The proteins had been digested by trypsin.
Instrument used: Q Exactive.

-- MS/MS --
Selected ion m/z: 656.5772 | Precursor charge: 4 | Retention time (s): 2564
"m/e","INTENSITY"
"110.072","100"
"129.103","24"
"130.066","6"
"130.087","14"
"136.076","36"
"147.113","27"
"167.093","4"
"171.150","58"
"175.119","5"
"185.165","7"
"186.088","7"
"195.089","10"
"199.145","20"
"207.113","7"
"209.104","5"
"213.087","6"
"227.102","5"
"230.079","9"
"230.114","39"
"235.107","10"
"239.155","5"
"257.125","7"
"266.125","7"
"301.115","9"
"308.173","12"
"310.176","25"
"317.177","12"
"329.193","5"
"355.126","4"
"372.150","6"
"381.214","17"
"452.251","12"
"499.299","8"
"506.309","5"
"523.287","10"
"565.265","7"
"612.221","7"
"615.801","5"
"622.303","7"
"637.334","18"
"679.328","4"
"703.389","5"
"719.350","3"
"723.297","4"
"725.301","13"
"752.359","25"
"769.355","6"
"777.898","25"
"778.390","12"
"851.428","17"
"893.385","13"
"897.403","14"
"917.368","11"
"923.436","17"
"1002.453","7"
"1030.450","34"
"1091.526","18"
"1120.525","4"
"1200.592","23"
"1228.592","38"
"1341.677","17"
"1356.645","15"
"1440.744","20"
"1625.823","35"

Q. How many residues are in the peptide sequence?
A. 25 residues.

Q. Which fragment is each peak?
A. 147.113: y1 +K | 310.176: y2 +Y | 381.214: y3 +A | 452.251: y4 +A | 523.287: y5 +A | 637.334: y6 +N | 752.359: y7 +D | 851.428: y8 +V | 199.145: b2 +VV | 506.309: b5 +IGH | 923.436: b9 | 1091.526: b11 +PA | 1228.592: b12 +H | 1341.677: b13 +L | 1440.744: b14 +V | 777.898: b15^2 +N | 1625.823: b16 +A | 129.103: y1-18 | 130.087: y1-17 | 171.150: a2 | 1200.592: a12 | 167.093: int GH-28 | 186.088: int NA | 195.089: int GH | 207.113: int AY-28 | 209.104: int HA | 227.102: int EP | 230.079: int DN | 235.107: int AY | 257.125: int NAA | 266.125: int GHA | 301.115: int DNA | 308.173: int IGH | 372.150: int DNAA | 110.072: Imm-H | 136.076: Imm-Y

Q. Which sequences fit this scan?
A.
#1 VVIGHAC(+57.02)GEPAHLVNAM(+15.99)VDNAAAYK (firm)